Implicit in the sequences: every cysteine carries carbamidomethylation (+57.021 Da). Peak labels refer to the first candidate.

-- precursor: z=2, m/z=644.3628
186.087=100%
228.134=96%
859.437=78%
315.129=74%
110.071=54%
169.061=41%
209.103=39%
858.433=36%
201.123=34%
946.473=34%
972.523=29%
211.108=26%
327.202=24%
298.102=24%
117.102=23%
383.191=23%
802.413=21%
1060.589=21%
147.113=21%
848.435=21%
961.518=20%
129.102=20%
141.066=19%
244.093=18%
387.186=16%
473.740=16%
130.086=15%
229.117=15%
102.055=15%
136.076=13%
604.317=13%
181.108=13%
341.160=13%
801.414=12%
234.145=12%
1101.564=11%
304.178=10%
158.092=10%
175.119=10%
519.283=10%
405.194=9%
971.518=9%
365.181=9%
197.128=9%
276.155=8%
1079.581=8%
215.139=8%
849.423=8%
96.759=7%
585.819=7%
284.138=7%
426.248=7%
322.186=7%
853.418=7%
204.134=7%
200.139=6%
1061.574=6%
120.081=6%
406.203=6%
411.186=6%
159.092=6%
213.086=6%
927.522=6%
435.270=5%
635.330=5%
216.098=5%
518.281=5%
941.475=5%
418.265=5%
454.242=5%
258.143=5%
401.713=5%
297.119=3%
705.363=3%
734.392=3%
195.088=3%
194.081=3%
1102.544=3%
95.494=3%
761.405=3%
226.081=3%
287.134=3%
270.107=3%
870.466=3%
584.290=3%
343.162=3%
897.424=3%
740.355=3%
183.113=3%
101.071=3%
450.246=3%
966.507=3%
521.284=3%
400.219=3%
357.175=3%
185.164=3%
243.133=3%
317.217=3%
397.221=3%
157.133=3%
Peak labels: 101.071 (Q immonium); 102.055 (E immonium); 129.102 (y1-H2O); 130.086 (y1-NH3); 147.113 (y1); 200.139 (a2); 204.134 (y2); 211.108 (b2-NH3); 228.134 (b2); 317.217 (y3); 327.202 (b3); 418.265 (y4); 585.819 (y11-H2O^2); 761.405 (y7); 848.435 (y8); 961.518 (y9); 1060.589 (y10)
Proposed sequence: VQVISDVETIGK [99%]
Formula: C56H98N14O20
Error: +2.2 ppm
Bonds covered: 8 of 11
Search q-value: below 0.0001
Protein match: Cytosol aminopeptidase domain-containing protein (TRIADDRAFT_64124, B3S3I0)
Residues whose order the peaks leave open: V1-Q2, D6-E8
Probably mixed in: ANEIGPWIEEK (2+), giving 186.087 (b2); 276.155 (y2); 315.129 (b3); 405.194 (y3); 518.281 (y4); 801.414 (y6); 858.433 (y7); 971.518 (y8)

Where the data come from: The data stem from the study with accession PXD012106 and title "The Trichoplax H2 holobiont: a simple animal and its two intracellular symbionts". Sampled organism(s): Trichoplax sp. H2. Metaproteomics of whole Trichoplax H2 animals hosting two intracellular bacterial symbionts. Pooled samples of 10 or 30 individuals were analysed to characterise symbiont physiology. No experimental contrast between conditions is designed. Recorded for this sample: material: whole animals. The digestion used trypsin. Run on Q Exactive, fragmented with HCD.